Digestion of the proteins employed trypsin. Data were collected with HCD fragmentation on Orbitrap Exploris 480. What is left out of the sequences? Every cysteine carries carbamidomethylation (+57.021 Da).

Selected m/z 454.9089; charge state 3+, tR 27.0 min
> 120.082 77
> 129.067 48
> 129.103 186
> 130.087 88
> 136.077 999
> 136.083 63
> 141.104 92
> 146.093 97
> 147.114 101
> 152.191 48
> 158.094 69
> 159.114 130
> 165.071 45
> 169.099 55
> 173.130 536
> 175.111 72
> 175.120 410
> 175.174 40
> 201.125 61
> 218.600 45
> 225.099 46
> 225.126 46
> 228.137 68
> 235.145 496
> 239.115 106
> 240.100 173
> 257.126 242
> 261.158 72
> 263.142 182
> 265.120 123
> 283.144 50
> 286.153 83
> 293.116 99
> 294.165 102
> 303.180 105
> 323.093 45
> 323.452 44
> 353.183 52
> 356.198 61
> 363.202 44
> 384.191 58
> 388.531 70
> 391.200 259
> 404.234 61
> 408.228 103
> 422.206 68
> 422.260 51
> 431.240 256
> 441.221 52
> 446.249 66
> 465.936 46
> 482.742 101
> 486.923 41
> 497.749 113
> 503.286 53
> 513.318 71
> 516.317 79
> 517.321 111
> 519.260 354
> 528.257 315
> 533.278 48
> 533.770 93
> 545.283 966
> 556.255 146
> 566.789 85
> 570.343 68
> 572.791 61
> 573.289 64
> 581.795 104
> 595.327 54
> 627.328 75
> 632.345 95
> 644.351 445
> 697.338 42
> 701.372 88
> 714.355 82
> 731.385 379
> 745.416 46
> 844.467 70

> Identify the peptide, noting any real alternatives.
YVQQLSVNQQR
Confidence: near certain

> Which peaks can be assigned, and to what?
imm(Y) (136.077) | y4 (545.283) | LS-CO internal (173.130) | a2 (235.145) | y5 (644.351) | y1 (175.120) | y6 (731.385) | b4 (519.260) | y4-NH3 (528.257) | b3 (391.200) | y3 (431.240) | QQ internal (257.126) | b2 (263.142) | y2 (303.180) | b5 (632.345) | b6-H2O (701.372) | y2-NH3 (286.153) | y6-NH3 (714.355) | y5-NH3 (627.328) | y7 (844.467) | y1-NH3 (158.094) | VQ internal (228.137) | LS internal (201.125) | VQQ internal (356.198) | a3 (363.202)

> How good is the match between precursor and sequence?
Computed m/z 454.9090, giving -0.2 ppm error.